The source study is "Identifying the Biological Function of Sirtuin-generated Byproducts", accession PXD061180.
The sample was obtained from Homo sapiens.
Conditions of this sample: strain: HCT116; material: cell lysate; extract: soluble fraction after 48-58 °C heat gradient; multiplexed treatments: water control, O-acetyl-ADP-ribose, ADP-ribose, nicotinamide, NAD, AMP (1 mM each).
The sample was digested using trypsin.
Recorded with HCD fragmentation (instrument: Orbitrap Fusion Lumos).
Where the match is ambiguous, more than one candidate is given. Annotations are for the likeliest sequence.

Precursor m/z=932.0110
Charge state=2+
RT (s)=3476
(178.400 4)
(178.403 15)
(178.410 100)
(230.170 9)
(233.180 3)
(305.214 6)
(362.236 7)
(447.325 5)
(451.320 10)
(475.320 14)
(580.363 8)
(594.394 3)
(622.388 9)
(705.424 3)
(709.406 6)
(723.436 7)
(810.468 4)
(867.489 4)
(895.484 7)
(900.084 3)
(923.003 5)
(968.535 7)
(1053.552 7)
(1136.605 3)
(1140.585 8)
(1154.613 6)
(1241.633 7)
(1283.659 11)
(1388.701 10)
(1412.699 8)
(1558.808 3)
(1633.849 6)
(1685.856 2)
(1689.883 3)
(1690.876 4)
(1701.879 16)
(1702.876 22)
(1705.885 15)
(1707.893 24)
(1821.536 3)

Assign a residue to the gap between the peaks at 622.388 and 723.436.
For a gap of 101.048, the match is threonine (T), with residue mass 101.048.

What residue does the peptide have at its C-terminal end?
K, lysine.

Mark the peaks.
whole tag at 305.214, b1 at 362.236, a2 at 447.325, y1 at 451.320, b2 at 475.320, y2 at 580.363, a3 at 594.394, b3 at 622.388, b4-H2O at 705.424, y3 at 709.406, b4 at 723.436, b5 at 810.468, b6 at 867.489, y4 at 895.484, precursor-H2O 2+ at 923.003, b7 at 968.535, y6 at 1053.552, b8-H2O at 1136.605, y7 at 1140.585, b8 at 1154.613, y8 at 1241.633, b9 at 1283.659, y9 at 1388.701, b10 at 1412.699

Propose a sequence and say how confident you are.
(+304.21)-GIFTSGTWEEK(+304.21)
Confidence in the match: firm

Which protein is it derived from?
Rab3 GTPase-activating protein catalytic subunit (RAB3GAP1, Q15042), residues 51 to 61.